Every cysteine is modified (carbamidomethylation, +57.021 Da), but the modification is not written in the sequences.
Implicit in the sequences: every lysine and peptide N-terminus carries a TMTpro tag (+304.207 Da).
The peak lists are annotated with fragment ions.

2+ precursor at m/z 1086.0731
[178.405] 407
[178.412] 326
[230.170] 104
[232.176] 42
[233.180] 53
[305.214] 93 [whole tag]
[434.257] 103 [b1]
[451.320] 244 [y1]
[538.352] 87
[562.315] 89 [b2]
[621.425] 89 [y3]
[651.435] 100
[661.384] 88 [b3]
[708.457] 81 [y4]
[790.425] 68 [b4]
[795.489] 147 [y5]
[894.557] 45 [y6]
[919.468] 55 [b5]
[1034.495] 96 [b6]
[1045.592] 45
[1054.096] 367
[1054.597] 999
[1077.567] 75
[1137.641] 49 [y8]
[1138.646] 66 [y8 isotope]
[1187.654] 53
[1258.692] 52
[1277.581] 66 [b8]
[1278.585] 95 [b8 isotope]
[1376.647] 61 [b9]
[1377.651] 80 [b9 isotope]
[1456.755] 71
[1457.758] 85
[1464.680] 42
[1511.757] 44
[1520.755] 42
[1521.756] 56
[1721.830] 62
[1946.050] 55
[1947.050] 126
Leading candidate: EQVEEDNEVSSGLK
Probability correct: 99%
Mods: only the fixed ones | Chemical formula: C79[13C]14H153N19[15N]4O35 | Intensity explained: 33% | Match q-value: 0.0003 | Protein match: Golgin subfamily B member 1 (GOLGB1, Q14789) | Species: Homo sapiens | Observed mass: 2170.132 Da

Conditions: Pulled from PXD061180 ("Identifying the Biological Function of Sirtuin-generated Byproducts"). Taxonomy: Homo sapiens. Conditions of this sample: strain: HCT116; material: cell lysate; extract: soluble fraction after 48-58 °C heat gradient; multiplexed treatments: water control, O-acetyl-ADP-ribose, ADP-ribose, nicotinamide, NAD, AMP (1 mM each). Proteins were cut into peptides with trypsin. Fragmentation: HCD; instrument: Orbitrap Fusion Lumos.